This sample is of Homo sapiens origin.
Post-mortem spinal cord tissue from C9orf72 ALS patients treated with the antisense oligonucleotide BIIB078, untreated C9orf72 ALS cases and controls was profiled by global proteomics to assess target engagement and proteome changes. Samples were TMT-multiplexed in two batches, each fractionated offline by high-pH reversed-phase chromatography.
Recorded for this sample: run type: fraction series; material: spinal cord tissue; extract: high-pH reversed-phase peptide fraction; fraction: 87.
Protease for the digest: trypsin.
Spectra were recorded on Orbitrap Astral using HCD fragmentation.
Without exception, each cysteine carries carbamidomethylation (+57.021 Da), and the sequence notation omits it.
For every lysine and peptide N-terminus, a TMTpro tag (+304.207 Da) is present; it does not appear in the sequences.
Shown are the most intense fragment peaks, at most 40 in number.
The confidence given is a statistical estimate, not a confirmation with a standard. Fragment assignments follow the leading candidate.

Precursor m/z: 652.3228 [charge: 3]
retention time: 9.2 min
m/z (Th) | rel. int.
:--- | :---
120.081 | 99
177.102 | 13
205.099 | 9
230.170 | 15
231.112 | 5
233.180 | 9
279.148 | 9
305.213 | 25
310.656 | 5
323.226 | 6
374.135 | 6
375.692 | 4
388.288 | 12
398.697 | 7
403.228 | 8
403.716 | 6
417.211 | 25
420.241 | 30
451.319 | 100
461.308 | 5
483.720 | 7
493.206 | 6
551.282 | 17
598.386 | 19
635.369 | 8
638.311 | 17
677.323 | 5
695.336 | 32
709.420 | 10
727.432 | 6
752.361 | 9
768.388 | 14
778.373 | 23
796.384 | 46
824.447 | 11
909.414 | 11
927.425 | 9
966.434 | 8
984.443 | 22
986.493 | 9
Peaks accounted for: 451.319 -> y1 | 598.386 -> y2 | 727.432 -> y3 | 824.447 -> y4 | 420.241 -> b1 | 551.282 -> b2 | 638.311 -> b3 | 695.336 -> b4 | 796.384 -> b5 | 927.425 -> b6 | 984.443 -> b7 | 709.420 -> y3-H2O | 677.323 -> b4-H2O | 778.373 -> b5-H2O | 909.414 -> b6-H2O | 966.434 -> b7-H2O | 768.388 -> a5 | 177.102 -> int GF-CO | 205.099 -> int GF | 374.135 -> int FN[Ammonia-loss]E | 120.081 -> Imm-F | 305.213 -> tag ion
What it could be: {"DMSGTMGFN[Ammonia-loss]EFK": "more likely than not, 75%"}
Precursor neutral mass: 1953.947 Da